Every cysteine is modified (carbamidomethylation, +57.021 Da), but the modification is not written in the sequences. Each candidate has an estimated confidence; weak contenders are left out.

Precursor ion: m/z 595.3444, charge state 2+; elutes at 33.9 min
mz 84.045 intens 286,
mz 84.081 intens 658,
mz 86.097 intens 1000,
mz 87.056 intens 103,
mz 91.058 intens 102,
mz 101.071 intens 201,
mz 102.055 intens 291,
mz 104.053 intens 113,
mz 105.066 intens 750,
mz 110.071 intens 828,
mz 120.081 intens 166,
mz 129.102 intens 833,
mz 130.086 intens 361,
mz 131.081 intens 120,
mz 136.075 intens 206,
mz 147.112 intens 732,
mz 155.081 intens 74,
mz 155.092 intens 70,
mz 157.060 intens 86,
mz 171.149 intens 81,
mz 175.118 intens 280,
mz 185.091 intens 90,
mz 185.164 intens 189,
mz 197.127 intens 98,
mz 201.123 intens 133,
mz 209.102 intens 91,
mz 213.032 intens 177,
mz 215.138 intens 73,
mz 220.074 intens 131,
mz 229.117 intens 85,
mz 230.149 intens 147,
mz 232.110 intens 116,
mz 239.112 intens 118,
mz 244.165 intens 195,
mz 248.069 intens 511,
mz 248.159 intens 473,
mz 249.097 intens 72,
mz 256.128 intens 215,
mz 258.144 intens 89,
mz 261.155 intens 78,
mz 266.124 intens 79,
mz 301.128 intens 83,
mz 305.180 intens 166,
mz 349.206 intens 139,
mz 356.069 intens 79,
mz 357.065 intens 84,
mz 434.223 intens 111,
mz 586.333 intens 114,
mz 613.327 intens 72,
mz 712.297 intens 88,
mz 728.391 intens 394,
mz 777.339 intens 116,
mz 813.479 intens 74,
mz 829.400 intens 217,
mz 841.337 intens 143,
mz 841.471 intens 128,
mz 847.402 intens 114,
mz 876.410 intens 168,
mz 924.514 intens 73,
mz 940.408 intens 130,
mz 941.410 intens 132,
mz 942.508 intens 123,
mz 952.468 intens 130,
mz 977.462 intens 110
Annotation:
147.112 y1
248.159 y2
349.206 y3
728.391 b6
841.471 b7
129.102 y1-H2O
130.086 y1-NH3
230.149 y2-H2O
924.514 b8-H2O
813.479 a7
586.333 precursor-H2O^2+
84.045 imm E-H2O
84.081 imm K-NH3
86.097 imm L/I
102.055 imm E
Likeliest peptide: LRSEIEITTK
Confidence: strong, 90%
Mods: none | Monoisotopic mass: 1188.6714 Da | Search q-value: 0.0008 | Taxon: Sparus aurata | Stretches of unproven order: L1-E6

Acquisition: Species: Sparus aurata. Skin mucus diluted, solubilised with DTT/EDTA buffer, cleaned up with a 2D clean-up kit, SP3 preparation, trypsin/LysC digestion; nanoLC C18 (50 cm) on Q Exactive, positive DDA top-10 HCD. Experimental condition: material: skin mucus; treatment: hypoxia. Proteins were digested with trypsin. Mass spectrometer used: Q Exactive.